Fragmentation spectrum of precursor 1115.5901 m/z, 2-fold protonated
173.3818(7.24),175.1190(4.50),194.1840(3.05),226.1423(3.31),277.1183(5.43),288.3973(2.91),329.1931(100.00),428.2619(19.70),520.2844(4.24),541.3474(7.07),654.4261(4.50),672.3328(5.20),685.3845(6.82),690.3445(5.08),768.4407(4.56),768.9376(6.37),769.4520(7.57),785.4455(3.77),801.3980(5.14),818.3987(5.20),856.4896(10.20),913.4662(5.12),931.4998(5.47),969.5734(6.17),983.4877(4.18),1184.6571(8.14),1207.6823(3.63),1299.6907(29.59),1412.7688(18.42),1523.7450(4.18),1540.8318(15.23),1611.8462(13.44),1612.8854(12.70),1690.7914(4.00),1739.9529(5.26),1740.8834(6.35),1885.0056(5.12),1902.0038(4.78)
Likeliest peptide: EFLTQAQIDSQISDLLVPGR
Certainty: 0.99
Next best: none close
PTMs: none
Monoisotopic mass: 2229.1641 Da
Precursor error: +0.7 ppm
Bond coverage: 15 of 19
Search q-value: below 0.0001
Taxon: Ferrimicrobium acidiphilum
Stretches of unproven order: E1-F2, L3-T4, S10-Q11, P18-G19
Fragment ions: y1 +R = 175.1190; y3 +PG = 329.1931; y4 +V = 428.2619; y5 +L = 541.3474; y6 +L = 654.4261; y7 +D = 769.4520; y8 +S = 856.4896; y9 +I = 969.5734; y11 +SQ = 1184.6571; y12 +D = 1299.6907; y13 +I = 1412.7688; y14 +Q = 1540.8318; y15 +A = 1611.8462; y16 +Q = 1739.9529; b2 +EF = 277.1183; b6 = 690.3445; b7 +Q = 818.3987; b8 +I = 931.4998; b17 = 1902.0038; b6-H2O = 672.3328; b8-H2O = 913.4662

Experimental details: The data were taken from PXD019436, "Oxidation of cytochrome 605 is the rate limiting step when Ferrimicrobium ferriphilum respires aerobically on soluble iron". Source species: Ferrimicrobium acidiphilum DSM 19497. The sample: strain: DSM 19497; material: cells. For digestion, trypsin was used. How were the spectra acquired? On Orbitrap Fusion, using HCD.